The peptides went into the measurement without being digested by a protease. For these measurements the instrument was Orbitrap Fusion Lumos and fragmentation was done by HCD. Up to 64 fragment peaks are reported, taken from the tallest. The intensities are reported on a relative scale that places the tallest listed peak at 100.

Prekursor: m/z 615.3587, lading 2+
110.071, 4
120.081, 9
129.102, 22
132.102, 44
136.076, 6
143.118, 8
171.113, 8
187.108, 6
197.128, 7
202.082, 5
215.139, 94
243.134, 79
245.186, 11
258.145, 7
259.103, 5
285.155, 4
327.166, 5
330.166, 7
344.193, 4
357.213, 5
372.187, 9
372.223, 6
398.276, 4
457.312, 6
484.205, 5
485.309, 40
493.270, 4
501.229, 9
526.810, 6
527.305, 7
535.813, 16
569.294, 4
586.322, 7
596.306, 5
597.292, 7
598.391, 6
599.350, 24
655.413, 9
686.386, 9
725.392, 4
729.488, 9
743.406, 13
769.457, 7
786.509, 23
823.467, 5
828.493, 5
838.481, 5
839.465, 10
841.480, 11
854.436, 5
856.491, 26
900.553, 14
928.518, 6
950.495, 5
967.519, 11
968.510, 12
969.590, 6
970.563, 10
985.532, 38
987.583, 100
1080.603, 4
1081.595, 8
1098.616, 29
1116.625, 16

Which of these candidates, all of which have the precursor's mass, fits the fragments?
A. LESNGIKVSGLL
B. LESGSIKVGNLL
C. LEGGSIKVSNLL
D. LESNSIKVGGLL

A, sequence LESNGIKVSGLL.

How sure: confident, 99%
Assignments:
| m/z | ion |
|---|---|
| 132.102 | y1 |
| 143.118 | int GI-CO |
| 171.113 | int GI |
| 187.108 | int VS |
| 202.082 | int SN |
| 215.139 | a2 |
| 243.134 | b2 |
| 245.186 | y2 |
| 258.145 | int SGL |
| 259.103 | int SNG |
| 285.155 | int NGI |
| 330.166 | b3 |
| 357.213 | int VSGL |
| 372.187 | int SNGI |
| 372.223 | int KVSG |
| 398.276 | int GIKV |
| 484.205 | b5-NH3 |
| 493.270 | b10^2 |
| 501.229 | b5 |
| 596.306 | b6-H2O |
| 597.292 | b6-NH3 |
| 598.391 | y6-H2O |
| 729.488 | y7 |
| 786.509 | y8 |
| 823.467 | b8-H2O |
| 841.480 | b8 |
| 900.553 | y9 |
| 928.518 | b9 |
| 967.519 | b10-H2O |
| 968.510 | b10-NH3 |
| 970.563 | y10-NH3 |
| 985.532 | b10 |
| 987.583 | y10 |
| 1080.603 | b11-H2O |
| 1081.595 | b11-NH3 |
| 1098.616 | b11 |
| 1116.625 | y11 |